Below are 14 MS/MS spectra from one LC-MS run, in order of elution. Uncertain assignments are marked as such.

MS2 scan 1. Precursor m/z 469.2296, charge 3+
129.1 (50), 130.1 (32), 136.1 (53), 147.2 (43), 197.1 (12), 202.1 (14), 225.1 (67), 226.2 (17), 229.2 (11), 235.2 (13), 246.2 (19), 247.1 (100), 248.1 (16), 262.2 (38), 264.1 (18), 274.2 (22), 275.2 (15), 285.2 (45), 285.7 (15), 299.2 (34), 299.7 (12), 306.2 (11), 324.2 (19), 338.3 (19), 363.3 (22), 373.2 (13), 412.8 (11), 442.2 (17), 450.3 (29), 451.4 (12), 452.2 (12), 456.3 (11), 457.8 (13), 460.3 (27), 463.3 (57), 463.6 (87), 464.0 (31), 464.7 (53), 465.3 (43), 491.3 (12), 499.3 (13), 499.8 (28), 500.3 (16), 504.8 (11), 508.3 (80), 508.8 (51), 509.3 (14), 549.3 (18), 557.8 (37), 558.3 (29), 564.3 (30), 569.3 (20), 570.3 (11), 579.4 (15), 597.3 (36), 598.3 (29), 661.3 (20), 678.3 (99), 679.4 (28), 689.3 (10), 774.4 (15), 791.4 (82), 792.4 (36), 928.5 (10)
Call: QYVSHINNSTDK
Match probability: 99%
Competing matches: none
Chemical formula: C59H92N18O22
Theoretical neutral mass: 1404.6634 Da
Matched intensity: 47%
Fragment ions: 147.2 -> y1, 262.2 -> y2, 450.3 -> y4, 564.3 -> y5, 678.3 -> y6, 791.4 -> y7, 928.5 -> y8, 508.3 -> y9²⁺, 557.8 -> y10²⁺, 129.1 -> y1-H2O, 661.3 -> y6-NH3, 774.4 -> y7-NH3, 274.2 -> b2-H2O, 373.2 -> b3-H2O, 460.3 -> b4-H2O, 597.3 -> b5-H2O, 412.8 -> b7-H2O²⁺, 264.1 -> a2, 363.3 -> y3 or a3, 463.6 -> p-H2O³⁺, 136.1 -> immonium Y, 679.4 -> y6+i, 792.4 -> y7+i

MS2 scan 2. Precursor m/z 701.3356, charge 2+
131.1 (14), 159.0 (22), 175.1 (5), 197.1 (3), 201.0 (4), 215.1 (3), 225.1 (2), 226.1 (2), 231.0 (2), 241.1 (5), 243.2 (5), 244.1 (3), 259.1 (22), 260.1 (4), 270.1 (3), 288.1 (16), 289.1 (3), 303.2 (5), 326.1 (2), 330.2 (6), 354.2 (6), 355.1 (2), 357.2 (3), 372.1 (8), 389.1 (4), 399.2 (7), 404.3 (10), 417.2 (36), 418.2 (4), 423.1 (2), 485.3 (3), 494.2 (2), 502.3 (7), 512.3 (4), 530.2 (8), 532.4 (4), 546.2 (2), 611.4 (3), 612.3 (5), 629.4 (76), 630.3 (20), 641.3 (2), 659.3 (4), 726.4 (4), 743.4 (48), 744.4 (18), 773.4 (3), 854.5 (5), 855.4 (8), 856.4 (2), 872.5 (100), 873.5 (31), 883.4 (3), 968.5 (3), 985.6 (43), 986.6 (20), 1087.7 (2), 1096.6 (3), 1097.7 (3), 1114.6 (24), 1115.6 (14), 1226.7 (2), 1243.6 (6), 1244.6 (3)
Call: SAEEIENPQTQR
Match probability: 99%
Competing matches: none
Chemical formula: C56H92N18O24
Theoretical neutral mass: 1400.6532 Da
Matched intensity: 85%
Fragment ions: 175.1 -> y1, 303.2 -> y2, 404.3 -> y3, 532.4 -> y4, 629.4 -> y5, 743.4 -> y6, 872.5 -> y7, 985.6 -> y8, 1114.6 -> y9, 1243.6 -> y10, 159.0 -> b2, 288.1 -> b3, 417.2 -> b4, 530.2 -> b5, 659.3 -> b6, 773.4 -> b7, 611.4 -> y5-H2O, 612.3 -> y5-NH3, 726.4 -> y6-NH3, 854.5 -> y7-H2O, 855.4 -> y7-NH3, 968.5 -> y8-NH3, 1096.6 -> y9-H2O, 1226.7 -> y10-NH3, 270.1 -> b3-H2O, 399.2 -> b4-H2O, 512.3 -> b5-H2O, 641.3 -> b6-H2O, 131.1 -> a2, 389.1 -> a4, 502.3 -> a5, 418.2 -> b4+i, 630.3 -> y5+i, 744.4 -> y6+i, 856.4 -> y7-NH3+i, 873.5 -> y7+i, 986.6 -> y8+i, 1115.6 -> y9+i, 1244.6 -> y10+i

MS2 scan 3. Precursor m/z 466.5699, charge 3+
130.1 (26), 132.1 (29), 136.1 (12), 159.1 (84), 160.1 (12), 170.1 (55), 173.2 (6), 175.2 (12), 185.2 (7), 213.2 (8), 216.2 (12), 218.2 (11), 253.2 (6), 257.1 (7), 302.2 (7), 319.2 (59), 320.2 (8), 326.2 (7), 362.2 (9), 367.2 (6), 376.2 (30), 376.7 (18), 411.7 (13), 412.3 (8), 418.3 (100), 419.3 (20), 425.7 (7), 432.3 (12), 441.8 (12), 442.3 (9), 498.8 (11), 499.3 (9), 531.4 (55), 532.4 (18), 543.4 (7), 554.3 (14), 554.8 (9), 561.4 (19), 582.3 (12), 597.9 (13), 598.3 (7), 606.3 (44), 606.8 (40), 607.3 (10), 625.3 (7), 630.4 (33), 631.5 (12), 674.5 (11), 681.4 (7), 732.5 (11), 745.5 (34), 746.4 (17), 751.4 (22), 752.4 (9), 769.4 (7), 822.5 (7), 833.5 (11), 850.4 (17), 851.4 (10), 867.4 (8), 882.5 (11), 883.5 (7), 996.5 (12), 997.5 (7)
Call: WSQNHDVIVGSR
Match probability: 99%
Competing matches: none
Chemical formula: C60H92N20O19
Theoretical neutral mass: 1396.6848 Da
Matched intensity: 53%
Fragment ions: 175.2 -> y1, 319.2 -> y3, 418.3 -> y4, 531.4 -> y5, 630.4 -> y6, 745.5 -> y7, 882.5 -> y8, 441.8 -> y8²⁺, 996.5 -> y9, 498.8 -> y9²⁺, 606.3 -> y11²⁺, 867.4 -> b7, 302.2 -> y3-NH3, 751.4 -> b6-NH3, 625.3 -> a5, 159.1 -> immonium W, 419.3 -> y4+i, 532.4 -> y5+i, 631.5 -> y6+i, 746.4 -> y7+i, 752.4 -> b6-NH3+i, 883.5 -> y8+i, 997.5 -> y9+i

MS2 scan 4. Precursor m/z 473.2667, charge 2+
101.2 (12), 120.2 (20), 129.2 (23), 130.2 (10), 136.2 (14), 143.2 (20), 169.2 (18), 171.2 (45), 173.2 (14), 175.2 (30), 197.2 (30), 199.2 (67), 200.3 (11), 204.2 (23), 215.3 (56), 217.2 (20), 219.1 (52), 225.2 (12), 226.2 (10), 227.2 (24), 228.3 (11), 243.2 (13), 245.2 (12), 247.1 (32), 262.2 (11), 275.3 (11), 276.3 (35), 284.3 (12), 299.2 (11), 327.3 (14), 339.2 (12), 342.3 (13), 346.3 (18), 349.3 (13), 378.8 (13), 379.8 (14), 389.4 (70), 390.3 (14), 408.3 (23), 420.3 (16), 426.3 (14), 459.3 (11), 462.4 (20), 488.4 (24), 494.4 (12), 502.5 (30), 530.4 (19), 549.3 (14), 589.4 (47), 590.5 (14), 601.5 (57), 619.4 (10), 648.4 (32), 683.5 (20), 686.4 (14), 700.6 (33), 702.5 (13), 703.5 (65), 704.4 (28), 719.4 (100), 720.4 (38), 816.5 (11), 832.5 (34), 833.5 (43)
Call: ILGLETDGK
Match probability: 99%
Competing matches: none
Chemical formula: C41H72N10O15
Theoretical neutral mass: 944.5179 Da
Matched intensity: 23%
Fragment ions: 204.2 -> y2, 420.3 -> y4, 549.3 -> y5, 275.3 -> y5²⁺, 719.4 -> y7, 832.5 -> y8, 227.2 -> b2, 284.3 -> b3, 129.2 -> y1-H2O, 199.2 -> a2, 720.4 -> y7+i

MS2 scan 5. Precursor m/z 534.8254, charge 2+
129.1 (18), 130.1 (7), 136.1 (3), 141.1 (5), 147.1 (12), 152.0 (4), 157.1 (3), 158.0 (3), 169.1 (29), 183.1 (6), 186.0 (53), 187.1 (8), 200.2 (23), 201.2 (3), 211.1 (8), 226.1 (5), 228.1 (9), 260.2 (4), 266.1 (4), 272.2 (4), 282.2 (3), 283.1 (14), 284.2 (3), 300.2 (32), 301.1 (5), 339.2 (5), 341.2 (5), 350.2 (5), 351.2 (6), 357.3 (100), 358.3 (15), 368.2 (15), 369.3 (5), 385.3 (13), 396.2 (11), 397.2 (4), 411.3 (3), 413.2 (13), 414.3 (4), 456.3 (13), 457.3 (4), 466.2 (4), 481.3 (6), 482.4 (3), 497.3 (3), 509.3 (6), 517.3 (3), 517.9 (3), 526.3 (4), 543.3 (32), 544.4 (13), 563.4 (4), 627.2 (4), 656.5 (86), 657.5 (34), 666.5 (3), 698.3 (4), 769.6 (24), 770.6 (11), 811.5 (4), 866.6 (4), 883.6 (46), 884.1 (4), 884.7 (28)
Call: GQNIISVPIK
Match probability: 99%
Competing matches: none
Chemical formula: C48H85N13O14
Theoretical neutral mass: 1067.6339 Da
Matched intensity: 73%
Fragment ions: 147.1 -> y1, 260.2 -> y2, 357.3 -> y3, 456.3 -> y4, 543.3 -> y5, 656.5 -> y6, 769.6 -> y7, 883.6 -> y8, 186.0 -> b2, 300.2 -> b3, 413.2 -> b4, 129.1 -> y1-H2O, 339.2 -> y3-H2O, 866.6 -> y8-NH3, 169.1 -> b2-NH3, 282.2 -> b3-H2O, 283.1 -> b3-NH3, 396.2 -> b4-NH3, 509.3 -> b5-NH3, 385.3 -> a4 or y7²⁺, 358.3 -> y3+i, 397.2 -> b4-NH3+i, 414.3 -> b4+i, 457.3 -> y4+i, 544.4 -> y5+i, 657.5 -> y6+i, 770.6 -> y7+i

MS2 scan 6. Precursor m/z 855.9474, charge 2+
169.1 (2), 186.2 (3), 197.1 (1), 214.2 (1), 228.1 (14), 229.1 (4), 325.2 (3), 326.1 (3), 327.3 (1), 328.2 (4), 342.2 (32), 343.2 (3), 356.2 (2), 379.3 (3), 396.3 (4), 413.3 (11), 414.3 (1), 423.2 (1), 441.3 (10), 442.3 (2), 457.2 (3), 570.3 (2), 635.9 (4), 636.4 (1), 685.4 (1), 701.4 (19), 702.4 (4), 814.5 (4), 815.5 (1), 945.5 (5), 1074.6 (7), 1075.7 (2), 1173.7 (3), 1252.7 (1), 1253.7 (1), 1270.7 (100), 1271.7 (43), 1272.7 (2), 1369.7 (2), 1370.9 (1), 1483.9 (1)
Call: INNVPVEMIPQETAR
Match probability: 99%
Competing matches: none
Chemical formula: C73H123N21O24S
Theoretical neutral mass: 1709.8771 Da
Matched intensity: 84%
Fragment ions: 701.4 -> y6, 814.5 -> y7, 945.5 -> y8, 1074.6 -> y9, 1173.7 -> y10, 1270.7 -> y11, 635.9 -> y11²⁺, 228.1 -> b2, 342.2 -> b3, 441.3 -> b4, 1252.7 -> y11-H2O, 325.2 -> b3-NH3, 413.3 -> a4, 442.3 -> b4+i, 702.4 -> y6+i, 815.5 -> y7+i, 1075.7 -> y9+i, 1271.7 -> y11+i

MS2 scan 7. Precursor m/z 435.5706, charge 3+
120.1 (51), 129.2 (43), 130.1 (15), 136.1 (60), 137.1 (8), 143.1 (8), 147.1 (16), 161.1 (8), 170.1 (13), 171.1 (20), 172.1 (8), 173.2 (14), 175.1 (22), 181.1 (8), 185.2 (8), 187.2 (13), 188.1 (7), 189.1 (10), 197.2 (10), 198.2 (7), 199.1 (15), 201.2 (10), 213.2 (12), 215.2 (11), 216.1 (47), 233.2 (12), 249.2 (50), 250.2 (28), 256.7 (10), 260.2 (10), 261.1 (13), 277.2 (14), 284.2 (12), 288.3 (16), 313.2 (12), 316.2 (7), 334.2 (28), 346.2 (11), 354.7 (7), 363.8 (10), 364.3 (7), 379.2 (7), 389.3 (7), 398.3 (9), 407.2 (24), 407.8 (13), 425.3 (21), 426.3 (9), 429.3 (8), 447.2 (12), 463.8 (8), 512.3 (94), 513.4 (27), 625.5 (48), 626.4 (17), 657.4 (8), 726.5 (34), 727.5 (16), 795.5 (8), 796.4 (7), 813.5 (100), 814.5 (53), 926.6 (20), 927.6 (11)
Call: TNYLSTISHLR
Match probability: 99%
Competing matches: none
Chemical formula: C57H93N17O18
Theoretical neutral mass: 1303.6884 Da
Matched intensity: 56%
Fragment ions: 175.1 -> y1, 288.3 -> y2, 425.3 -> y3, 213.2 -> y3²⁺, 512.3 -> y4, 256.7 -> y4²⁺, 625.5 -> y5, 313.2 -> y5²⁺, 726.5 -> y6, 363.8 -> y6²⁺, 813.5 -> y7, 926.6 -> y8, 463.8 -> y8²⁺, 216.1 -> b2, 379.2 -> b3, 354.7 -> y6-H2O²⁺, 795.5 -> y7-H2O, 199.1 -> b2-NH3, 407.2 -> y7²⁺ or y3-H2O, 136.1 -> immonium Y, 513.4 -> y4+i, 626.4 -> y5+i, 727.5 -> y6+i, 814.5 -> y7+i, 927.6 -> y8+i

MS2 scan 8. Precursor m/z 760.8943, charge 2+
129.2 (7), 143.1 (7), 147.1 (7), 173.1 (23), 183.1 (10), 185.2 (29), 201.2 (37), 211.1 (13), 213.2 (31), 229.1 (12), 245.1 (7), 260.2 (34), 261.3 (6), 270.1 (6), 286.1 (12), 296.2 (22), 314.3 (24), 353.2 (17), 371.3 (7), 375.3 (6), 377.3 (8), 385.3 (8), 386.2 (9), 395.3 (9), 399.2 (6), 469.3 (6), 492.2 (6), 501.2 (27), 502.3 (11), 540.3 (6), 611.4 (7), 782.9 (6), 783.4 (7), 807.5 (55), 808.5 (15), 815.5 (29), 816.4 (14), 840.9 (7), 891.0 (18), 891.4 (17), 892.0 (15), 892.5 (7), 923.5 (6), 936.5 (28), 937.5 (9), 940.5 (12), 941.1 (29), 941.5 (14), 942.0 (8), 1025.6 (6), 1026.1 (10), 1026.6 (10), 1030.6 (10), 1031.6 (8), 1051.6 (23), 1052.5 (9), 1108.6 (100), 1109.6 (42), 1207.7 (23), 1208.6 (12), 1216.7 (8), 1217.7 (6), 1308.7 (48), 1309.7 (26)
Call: VITVGDEPVAAMYR
Match probability: 99%
Competing matches: none
Chemical formula: C67H109N17O21S
Theoretical neutral mass: 1519.7705 Da
Matched intensity: 51%
Fragment ions: 469.3 -> y3, 540.3 -> y4, 611.4 -> y5, 807.5 -> y7, 936.5 -> y8, 1051.6 -> y9, 1108.6 -> y10, 1207.7 -> y11, 1308.7 -> y12, 213.2 -> b2, 314.3 -> b3, 296.2 -> b3-H2O, 395.3 -> b4-H2O, 185.2 -> a2, 286.1 -> a3, 385.3 -> a4, 783.4 -> a8, 808.5 -> y7+i, 937.5 -> y8+i, 1109.6 -> y10+i, 1208.6 -> y11+i, 1309.7 -> y12+i

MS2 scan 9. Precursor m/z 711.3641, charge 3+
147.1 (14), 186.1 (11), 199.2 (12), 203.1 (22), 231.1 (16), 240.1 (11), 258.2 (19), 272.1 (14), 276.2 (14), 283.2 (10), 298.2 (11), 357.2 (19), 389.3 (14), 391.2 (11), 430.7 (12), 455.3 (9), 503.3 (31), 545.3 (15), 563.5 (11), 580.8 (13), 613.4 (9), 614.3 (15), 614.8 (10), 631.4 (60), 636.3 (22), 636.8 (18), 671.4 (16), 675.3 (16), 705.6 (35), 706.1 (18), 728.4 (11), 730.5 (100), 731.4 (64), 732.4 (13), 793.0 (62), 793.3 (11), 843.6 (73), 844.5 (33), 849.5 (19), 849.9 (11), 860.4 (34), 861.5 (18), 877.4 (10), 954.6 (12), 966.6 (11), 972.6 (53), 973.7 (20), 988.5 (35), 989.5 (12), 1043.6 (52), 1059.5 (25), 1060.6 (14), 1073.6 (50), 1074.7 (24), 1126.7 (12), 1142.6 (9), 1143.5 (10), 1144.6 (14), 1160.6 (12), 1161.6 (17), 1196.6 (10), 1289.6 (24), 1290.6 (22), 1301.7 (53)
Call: KLDSTGEEQATEIVQNIEK
Match probability: 99%
Competing matches: none
Chemical formula: C89H150N24O36
Theoretical neutral mass: 2131.0645 Da
Matched intensity: 59%
Fragment ions: 147.1 -> y1, 276.2 -> y2, 389.3 -> y3, 503.3 -> y4, 631.4 -> y5, 730.5 -> y6, 843.6 -> y7, 972.6 -> y8, 1073.6 -> y9, 1144.6 -> y10, 357.2 -> b3, 545.3 -> b5, 860.4 -> b8, 430.7 -> b8²⁺, 988.5 -> b9, 1059.5 -> b10, 1160.6 -> b11, 580.8 -> b11²⁺, 1289.6 -> b12, 258.2 -> y2-H2O, 613.4 -> y5-H2O, 614.3 -> y5-NH3, 954.6 -> y8-H2O, 1142.6 -> b11-H2O, 705.6 -> p-H2O³⁺, 844.5 -> y7+i, 861.5 -> b8+i, 973.7 -> y8+i, 989.5 -> b9+i, 1060.6 -> b10+i, 1074.7 -> y9+i, 1290.6 -> b12+i

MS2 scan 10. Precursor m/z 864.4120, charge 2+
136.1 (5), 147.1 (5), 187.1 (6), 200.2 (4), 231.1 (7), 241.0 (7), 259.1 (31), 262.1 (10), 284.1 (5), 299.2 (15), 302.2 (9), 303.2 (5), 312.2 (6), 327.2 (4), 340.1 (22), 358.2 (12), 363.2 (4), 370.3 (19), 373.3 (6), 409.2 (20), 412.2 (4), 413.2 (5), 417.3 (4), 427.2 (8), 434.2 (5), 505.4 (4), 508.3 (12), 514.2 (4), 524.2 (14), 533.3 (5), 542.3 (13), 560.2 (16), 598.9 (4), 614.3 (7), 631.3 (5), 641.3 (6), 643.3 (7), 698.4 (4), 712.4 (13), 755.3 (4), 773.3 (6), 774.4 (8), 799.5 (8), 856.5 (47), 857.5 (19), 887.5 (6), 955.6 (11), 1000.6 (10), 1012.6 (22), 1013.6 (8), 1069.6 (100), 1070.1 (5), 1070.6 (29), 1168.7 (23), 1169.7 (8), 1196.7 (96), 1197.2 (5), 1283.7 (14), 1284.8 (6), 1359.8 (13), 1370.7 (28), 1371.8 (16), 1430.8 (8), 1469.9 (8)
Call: EEVSDVGGVGSGFVFDK
Match probability: 99%
Competing matches: none
Chemical formula: C76H114N18O28
Theoretical neutral mass: 1726.8050 Da
Matched intensity: 62%
Fragment ions: 147.1 -> y1, 262.1 -> y2, 409.2 -> y3, 508.3 -> y4, 712.4 -> y6, 799.5 -> y7, 856.5 -> y8, 955.6 -> y9, 1012.6 -> y10, 1069.6 -> y11, 1168.7 -> y12, 1283.7 -> y13, 1370.7 -> y14, 1469.9 -> y15, 259.1 -> b2, 358.2 -> b3, 560.2 -> b5, 773.3 -> b8, 241.0 -> b2-H2O, 340.1 -> b3-H2O, 427.2 -> b4-H2O, 542.3 -> b5-H2O, 641.3 -> b6-H2O, 698.4 -> b7-H2O, 755.3 -> b8-H2O, 231.1 -> a2, 417.3 -> a4, 631.3 -> a6, 857.5 -> y8+i, 1013.6 -> y10+i, 1169.7 -> y12+i, 1284.8 -> y13+i, 1371.8 -> y14+i

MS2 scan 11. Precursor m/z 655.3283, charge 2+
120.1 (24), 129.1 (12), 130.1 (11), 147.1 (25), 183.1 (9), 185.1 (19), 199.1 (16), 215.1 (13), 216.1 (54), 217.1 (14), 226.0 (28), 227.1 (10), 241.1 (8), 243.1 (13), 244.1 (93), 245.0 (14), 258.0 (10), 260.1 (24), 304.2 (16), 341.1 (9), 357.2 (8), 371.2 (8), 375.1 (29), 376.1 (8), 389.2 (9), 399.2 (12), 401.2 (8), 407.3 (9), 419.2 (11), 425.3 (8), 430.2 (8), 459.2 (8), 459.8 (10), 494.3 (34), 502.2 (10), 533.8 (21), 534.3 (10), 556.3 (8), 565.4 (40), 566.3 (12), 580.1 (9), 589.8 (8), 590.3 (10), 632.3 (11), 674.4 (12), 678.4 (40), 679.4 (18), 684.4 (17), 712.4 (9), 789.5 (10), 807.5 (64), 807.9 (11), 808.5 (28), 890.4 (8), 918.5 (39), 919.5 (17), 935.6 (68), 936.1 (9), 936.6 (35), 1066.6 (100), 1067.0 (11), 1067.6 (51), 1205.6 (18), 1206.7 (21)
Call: NEMQEIASFIK
Match probability: 99%
Competing matches: none
Chemical formula: C57H92N14O19S
Theoretical neutral mass: 1308.6384 Da
Matched intensity: 60%
Fragment ions: 147.1 -> y1, 260.1 -> y2, 407.3 -> y3, 494.3 -> y4, 565.4 -> y5, 678.4 -> y6, 807.5 -> y7, 935.6 -> y8, 1066.6 -> y9, 533.8 -> y9²⁺, 244.1 -> b2, 375.1 -> b3, 632.3 -> b5, 129.1 -> y1-H2O, 789.5 -> y7-H2O, 918.5 -> y8-NH3, 459.2 -> y8-H2O²⁺, 226.0 -> b2-H2O, 357.2 -> b3-H2O, 216.1 -> a2, 120.1 -> immonium F, 376.1 -> b3+i, 566.3 -> y5+i, 679.4 -> y6+i, 919.5 -> y8-NH3+i

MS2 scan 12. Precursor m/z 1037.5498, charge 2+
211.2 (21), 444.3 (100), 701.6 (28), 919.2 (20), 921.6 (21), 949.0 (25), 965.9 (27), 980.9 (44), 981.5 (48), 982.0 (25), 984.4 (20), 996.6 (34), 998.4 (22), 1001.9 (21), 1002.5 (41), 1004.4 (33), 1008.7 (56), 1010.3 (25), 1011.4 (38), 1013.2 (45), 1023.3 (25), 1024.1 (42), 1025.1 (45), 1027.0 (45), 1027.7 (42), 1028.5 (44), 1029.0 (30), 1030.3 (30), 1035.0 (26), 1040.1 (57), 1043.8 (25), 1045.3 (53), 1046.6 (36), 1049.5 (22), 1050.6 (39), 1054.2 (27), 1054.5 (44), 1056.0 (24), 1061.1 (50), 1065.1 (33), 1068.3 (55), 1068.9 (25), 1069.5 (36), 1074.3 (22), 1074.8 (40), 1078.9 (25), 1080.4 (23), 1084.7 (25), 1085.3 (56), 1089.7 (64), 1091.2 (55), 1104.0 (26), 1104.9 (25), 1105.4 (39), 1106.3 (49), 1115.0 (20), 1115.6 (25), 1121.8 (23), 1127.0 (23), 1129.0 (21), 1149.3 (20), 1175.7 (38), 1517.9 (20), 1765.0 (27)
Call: IPVSC(+57.02)DNLFDVISGLPSIK
Match probability: 90%
Competing matches: none
Chemical formula: C93H152N22O29S
Theoretical neutral mass: 2073.0816 Da
Matched intensity: 14%
Fragment ions: 444.3 -> y4, 701.6 -> y7, 1175.7 -> y11, 1517.9 -> y14, 1765.0 -> y16, 981.5 -> y18²⁺, 211.2 -> b2, 1046.6 -> b9

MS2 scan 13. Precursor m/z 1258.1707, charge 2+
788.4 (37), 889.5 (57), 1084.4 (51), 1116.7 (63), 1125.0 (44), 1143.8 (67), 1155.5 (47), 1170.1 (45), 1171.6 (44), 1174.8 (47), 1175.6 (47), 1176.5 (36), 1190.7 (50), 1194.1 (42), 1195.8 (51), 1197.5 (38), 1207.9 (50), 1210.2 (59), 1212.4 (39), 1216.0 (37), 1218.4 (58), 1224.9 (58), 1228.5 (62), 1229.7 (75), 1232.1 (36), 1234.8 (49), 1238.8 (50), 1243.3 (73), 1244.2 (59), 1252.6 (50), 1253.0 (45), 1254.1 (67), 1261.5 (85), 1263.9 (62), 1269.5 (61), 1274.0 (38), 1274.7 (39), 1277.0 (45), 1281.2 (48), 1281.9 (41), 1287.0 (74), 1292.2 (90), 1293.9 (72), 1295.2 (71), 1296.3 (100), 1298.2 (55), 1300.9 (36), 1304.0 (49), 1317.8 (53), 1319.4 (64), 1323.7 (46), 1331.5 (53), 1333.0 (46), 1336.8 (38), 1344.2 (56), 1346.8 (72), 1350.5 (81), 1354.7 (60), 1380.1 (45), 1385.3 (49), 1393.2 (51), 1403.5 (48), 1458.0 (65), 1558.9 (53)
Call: IGLVSSDATLDDVLNLTANDLLSR
Match probability: 60%
Competing matches: none
Fragment ions: 788.4 -> y7, 889.5 -> y8, 1116.7 -> y10, 1229.7 -> y11, 1558.9 -> y14

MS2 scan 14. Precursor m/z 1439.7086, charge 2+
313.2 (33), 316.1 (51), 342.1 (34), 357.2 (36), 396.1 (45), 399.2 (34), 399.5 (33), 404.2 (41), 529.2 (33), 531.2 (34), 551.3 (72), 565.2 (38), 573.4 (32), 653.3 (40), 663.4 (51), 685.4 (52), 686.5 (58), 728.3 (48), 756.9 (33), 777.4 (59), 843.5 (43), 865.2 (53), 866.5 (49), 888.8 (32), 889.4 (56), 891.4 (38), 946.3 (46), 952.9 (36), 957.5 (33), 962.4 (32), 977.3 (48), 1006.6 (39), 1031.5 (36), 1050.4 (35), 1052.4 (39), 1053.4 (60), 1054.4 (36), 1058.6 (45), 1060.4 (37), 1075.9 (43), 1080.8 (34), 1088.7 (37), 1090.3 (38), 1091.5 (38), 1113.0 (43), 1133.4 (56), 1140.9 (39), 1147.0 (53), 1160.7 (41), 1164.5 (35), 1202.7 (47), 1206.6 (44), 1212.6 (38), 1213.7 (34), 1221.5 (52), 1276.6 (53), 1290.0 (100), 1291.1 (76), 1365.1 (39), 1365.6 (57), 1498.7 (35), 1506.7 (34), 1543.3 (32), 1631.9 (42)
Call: LGPVAFFSQSGTMGISMLESADTFGLSK
Match probability: 90%
Competing matches: none
Chemical formula: C128H200N30O41S2
Theoretical neutral mass: 2877.3929 Da
Matched intensity: 5%
Fragment ions: 404.2 -> y4, 551.3 -> y5, 1498.7 -> y14

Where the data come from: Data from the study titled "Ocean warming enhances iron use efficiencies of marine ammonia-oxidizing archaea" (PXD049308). The sample was prepared from Nitrosopumilus maritimus SCM1. Sample details: strain: SCM1; material: whole cells; medium: trace metal clean medium with 1 mM ammonia. The digesting enzyme was trypsin. Measurements were performed with Orbitrap Fusion as the instrument. Fragment m/z values are accurate only to about 0.5.